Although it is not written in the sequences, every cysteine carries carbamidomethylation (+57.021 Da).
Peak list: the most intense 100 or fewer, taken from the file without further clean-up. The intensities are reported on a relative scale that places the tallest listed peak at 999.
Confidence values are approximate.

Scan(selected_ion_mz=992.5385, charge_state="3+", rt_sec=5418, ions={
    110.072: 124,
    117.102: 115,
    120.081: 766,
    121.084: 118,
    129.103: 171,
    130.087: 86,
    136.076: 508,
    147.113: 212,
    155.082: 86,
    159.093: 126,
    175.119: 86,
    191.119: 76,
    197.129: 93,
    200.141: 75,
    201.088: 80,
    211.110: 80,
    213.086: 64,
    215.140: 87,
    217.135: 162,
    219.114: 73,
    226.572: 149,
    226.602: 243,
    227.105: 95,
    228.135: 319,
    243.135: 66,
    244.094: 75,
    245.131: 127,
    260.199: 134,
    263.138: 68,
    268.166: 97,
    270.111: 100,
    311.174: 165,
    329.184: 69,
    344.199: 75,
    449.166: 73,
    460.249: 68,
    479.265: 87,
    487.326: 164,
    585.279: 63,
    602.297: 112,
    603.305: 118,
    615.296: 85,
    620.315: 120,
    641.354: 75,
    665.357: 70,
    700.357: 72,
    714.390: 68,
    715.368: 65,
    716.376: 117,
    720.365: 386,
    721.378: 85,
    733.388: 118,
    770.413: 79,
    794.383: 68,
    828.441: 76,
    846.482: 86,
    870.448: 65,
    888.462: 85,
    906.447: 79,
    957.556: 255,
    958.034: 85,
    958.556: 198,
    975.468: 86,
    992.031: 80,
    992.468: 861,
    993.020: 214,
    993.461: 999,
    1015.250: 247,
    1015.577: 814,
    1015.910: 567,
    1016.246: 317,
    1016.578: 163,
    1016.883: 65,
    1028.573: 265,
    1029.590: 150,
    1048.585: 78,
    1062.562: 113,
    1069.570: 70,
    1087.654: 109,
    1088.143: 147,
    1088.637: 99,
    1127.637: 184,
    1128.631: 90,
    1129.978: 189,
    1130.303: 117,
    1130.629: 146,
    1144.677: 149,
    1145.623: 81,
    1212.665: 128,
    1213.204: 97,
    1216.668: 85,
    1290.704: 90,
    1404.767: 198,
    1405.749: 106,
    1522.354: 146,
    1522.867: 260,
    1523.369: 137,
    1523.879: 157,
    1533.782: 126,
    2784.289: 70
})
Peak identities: 147.11 y1 +K, 260.20 y2 +I, 487.33 y4 +NI, 1028.57 y9, 1127.64 y10 +V, 1290.70 y11 +Y, 1404.77 y13 +GG, 1533.78 y14 +E, 620.32 b6, 733.39 b7 +I, 846.48 b8 +I, 1062.56 b10 +DT, 129.10 y1-H2O, 130.09 y1-NH3, 665.36 y12-H2O²⁺, 602.30 b6-H2O, 715.37 b7-H2O, 716.38 b7-NH3, 244.09 int EGG, 268.17 int PGL, 311.17 int TLN-H2O, 329.18 int TLN, 120.08 F immonium, 136.08 Y immonium, 121.08 F immonium+i, 1128.63 y10+i
Ranked matches:
* SGFTLNIIDTPGLIEGGYVNDQAINIIK | 0.90
Modifications: none
Formula: C134H215N33O43
Intensity explained: 27%
Cleavages seen: 12 of 27
Measured neutral mass: 2974.594 Da
Residues the ladder does not order: S1-N6, D9-T10, P11-I14, N20-I24, N25-I26

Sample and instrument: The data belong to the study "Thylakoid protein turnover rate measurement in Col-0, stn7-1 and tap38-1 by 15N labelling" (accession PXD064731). Derived from Arabidopsis thaliana. Recorded for this sample: strain: Col-0; genotype: wild type; treatment: 15N metabolic labelling. The digest was prepared with trypsin. Recorded with HCD fragmentation (instrument: Orbitrap Exploris 240).